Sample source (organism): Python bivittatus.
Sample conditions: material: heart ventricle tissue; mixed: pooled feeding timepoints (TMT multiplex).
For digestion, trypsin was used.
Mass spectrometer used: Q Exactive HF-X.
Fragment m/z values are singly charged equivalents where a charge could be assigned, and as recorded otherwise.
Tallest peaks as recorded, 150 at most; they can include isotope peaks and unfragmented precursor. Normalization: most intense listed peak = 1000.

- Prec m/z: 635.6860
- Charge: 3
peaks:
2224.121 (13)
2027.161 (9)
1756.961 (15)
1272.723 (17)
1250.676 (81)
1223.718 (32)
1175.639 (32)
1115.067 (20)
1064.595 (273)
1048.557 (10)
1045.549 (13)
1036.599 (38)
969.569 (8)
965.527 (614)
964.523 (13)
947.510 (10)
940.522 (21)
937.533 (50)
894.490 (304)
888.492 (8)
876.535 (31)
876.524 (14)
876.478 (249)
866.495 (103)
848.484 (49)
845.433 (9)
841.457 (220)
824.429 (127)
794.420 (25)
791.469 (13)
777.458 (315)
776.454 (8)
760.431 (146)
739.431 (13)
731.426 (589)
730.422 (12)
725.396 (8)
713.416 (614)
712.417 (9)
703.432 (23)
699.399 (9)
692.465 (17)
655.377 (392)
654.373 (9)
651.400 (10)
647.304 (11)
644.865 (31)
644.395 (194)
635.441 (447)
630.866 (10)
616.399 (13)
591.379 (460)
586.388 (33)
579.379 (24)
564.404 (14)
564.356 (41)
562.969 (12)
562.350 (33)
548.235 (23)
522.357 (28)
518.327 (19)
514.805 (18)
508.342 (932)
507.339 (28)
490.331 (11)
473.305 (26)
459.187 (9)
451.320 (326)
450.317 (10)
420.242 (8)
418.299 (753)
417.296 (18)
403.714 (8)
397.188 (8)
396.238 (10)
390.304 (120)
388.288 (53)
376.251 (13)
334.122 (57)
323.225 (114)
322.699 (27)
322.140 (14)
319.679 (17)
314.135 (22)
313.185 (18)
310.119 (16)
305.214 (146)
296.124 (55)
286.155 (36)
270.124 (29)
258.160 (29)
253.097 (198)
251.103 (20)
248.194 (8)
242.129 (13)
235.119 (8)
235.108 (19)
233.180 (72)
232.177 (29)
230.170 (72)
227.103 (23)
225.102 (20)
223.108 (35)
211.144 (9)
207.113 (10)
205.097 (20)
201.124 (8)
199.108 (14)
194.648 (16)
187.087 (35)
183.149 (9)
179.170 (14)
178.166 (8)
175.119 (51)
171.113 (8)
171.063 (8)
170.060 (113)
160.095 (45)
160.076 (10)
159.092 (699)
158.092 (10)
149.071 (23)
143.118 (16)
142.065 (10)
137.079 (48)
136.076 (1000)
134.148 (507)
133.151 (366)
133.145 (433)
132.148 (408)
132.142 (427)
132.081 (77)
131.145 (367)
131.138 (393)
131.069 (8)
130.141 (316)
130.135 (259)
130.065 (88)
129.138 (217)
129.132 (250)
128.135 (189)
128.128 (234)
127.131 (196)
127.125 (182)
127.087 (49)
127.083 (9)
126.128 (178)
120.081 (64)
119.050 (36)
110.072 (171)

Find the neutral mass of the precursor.
M = (m/z − 1.00728) × 3 = 1904.036 Da.

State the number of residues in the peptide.
Peptide length = 11 residues.

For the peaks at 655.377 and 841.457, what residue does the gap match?
Between the peaks lies a gap of 186.080, matching tryptophan (W), for which the residue mass is 186.079.

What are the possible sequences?
(tmtpro)-LPESYAVWM(ox)GK(tmtpro)
Estimated probability: 0.99

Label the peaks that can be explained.
reporter ion 126.128 | reporter ion 127.125 | reporter ion 127.131 | reporter ion 128.128 | reporter ion 128.135 | reporter ion 129.132 | reporter ion 129.138 | reporter ion 130.135 | reporter ion 130.141 | reporter ion 131.138 | reporter ion 131.145 | reporter ion 132.142 | reporter ion 132.148 | reporter ion 133.145 | reporter ion 133.151 | reporter ion 134.148 | immonium Y 136.076 | immonium Y+i 137.079 | internal AV-28 143.118 | immonium W 159.092 | immonium W+i 160.095 | internal AV 171.113 | internal PE-28 199.108 | internal YA-28 207.113 | internal SY-28 223.108 | internal PE 227.103 | internal YA 235.108 | internal SY 251.103 | internal VW-28 258.160 | internal VW 286.155 | internal PES-18 296.124 | tag ion 305.214 | internal PES 314.135 | y3-17^2 319.679 | internal SYA 322.140 | internal WM(ox) 334.122 | a1 390.304 | b1 418.299 | y1 451.320 | y2-18 490.331 | y2 508.342 | internal PESYA 548.235 | y3-64 591.379 | a3 616.399 | b3 644.395 | internal PESYAV 647.304 | y3 655.377 | a4 703.432 | b4-18 713.416 | b4 731.426 | y4-64 777.458 | y4-17 824.429 | y4 841.457 | a5 866.495 | b5-18 876.478 | y5-64 876.524 | b5 894.490 | a6 937.533 | y5 940.522 | b6-18 947.510 | b6 965.527 | a7 1036.599 | b7 1064.595 | b8 1250.676

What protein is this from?
Xaa-Pro dipeptidase (PEPD, A0A9F2W7T5), residues 103 to 113.

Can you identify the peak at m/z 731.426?
The peak at m/z 731.426 is assigned to b4, which represents the first 4 residues (LPES), charge 1+.